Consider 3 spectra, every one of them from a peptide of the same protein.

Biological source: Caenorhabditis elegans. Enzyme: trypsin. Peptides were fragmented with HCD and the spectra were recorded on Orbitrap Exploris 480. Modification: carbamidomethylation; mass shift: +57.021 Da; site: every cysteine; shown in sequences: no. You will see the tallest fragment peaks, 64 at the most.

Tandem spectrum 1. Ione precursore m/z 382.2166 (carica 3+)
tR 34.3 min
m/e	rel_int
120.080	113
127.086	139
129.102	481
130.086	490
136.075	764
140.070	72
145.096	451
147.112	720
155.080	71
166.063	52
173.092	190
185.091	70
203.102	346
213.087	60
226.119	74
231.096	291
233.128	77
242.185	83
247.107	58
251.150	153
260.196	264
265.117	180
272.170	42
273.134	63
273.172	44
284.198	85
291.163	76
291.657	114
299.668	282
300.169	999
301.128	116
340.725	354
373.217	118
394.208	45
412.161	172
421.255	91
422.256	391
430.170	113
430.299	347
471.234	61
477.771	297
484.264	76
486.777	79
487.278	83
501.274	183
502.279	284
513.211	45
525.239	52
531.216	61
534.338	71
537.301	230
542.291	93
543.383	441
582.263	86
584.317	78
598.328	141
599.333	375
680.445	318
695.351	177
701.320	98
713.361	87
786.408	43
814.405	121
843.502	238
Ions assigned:
m/z 147.112: y1
m/z 260.196: y2
m/z 430.299: y4
m/z 543.383: y5
m/z 680.445: y6
m/z 340.725: y6^2
m/z 843.502: y7
m/z 422.256: y7^2
m/z 486.777: y8^2
m/z 537.301: y9^2
m/z 173.092: b2
m/z 129.102: y1-H2O
m/z 130.086: y1-NH3
m/z 242.185: y2-H2O
m/z 477.771: y8-H2O^2
m/z 155.080: b2-H2O
m/z 145.096: a2
m/z 203.102: TE-CO internal
m/z 213.087: TE-H2O internal
m/z 231.096: TE internal
m/z 251.150: HL internal
m/z 273.134: YH-CO internal
m/z 284.198: LGL internal
m/z 301.128: YH internal
m/z 412.161: EYH-H2O internal
m/z 421.255: HLGL internal
m/z 430.170: EYH internal
m/z 471.234: YHLG internal
m/z 531.216: TEYH internal
m/z 136.075: imm(Y)
m/z 487.278: y8^2+i
Best candidate: ATEYHLGLLK
Confidence: almost certain

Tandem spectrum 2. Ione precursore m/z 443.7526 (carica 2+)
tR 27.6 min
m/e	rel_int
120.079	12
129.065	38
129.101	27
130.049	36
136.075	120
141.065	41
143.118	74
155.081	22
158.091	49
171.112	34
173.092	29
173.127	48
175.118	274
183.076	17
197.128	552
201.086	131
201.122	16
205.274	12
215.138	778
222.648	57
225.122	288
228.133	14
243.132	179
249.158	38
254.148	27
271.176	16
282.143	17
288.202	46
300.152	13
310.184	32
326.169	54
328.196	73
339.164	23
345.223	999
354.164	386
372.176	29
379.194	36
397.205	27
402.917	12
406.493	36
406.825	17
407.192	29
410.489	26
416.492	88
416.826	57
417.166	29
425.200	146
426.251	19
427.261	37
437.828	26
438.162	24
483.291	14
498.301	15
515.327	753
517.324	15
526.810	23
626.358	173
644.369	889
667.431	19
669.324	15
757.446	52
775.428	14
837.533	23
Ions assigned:
m/z 175.118: y1
m/z 288.202: y2
m/z 345.223: y3
m/z 222.648: y4^2
m/z 515.327: y5
m/z 644.369: y6
m/z 757.446: y7
m/z 243.132: b2
m/z 372.176: b3
m/z 158.091: y1-NH3
m/z 271.176: y2-NH3
m/z 328.196: y3-NH3
m/z 427.261: y4-NH3
m/z 498.301: y5-NH3
m/z 626.358: y6-H2O
m/z 225.122: b2-H2O
m/z 354.164: b3-H2O
m/z 425.200: b4-H2O
m/z 215.138: a2
m/z 143.118: AV-CO internal
m/z 171.112: AV internal
m/z 173.092: EA-CO internal
m/z 183.076: EA-H2O internal
m/z 201.086: EA internal
m/z 228.133: AVG internal
m/z 282.143: EAV-H2O internal
m/z 300.152: EAV internal
Best candidate: ELEAVGIR
Confidence: almost certain

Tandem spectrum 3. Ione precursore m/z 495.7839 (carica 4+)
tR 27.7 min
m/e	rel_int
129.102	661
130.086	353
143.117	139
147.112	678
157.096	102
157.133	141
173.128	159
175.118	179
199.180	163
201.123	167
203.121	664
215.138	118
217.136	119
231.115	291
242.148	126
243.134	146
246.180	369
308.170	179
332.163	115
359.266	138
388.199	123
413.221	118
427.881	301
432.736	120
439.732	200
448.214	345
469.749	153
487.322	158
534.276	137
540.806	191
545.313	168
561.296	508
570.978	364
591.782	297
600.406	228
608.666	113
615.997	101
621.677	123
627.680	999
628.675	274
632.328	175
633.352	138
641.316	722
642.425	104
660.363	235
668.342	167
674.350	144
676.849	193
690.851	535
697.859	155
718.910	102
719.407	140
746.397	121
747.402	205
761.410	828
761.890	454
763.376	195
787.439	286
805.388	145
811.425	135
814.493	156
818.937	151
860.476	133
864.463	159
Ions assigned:
m/z 147.112: y1
m/z 246.180: y2
m/z 359.266: y3
m/z 487.322: y4
m/z 600.406: y5
m/z 814.493: y7
m/z 540.806: y9^2
m/z 718.910: y12^2
m/z 787.439: y13^2
m/z 570.978: y14^3
m/z 608.666: y15^3
m/z 627.680: y16^3
m/z 157.096: b2
m/z 641.316: b11^2
m/z 427.881: b11^3
m/z 690.851: b12^2
m/z 747.402: b13^2
m/z 811.425: b14^2
m/z 130.086: y1-NH3
m/z 129.102: a2
m/z 242.148: IQ internal
m/z 308.170: GLH internal
m/z 719.407: y12^2+i
Best candidate: VGLHHKLDHEDVIQIVK
Confidence: highly likely

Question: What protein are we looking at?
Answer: Uncharacterized GTP-binding protein C02F5.3 (C02F5.3, P34280).

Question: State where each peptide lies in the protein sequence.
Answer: ATEYHLGLLK (22-31), ELEAVGIR (162-169), VGLHHKLDHEDVIQIVK (349-365).

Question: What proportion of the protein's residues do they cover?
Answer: Sequence coverage is 10% (35 of 366 residues).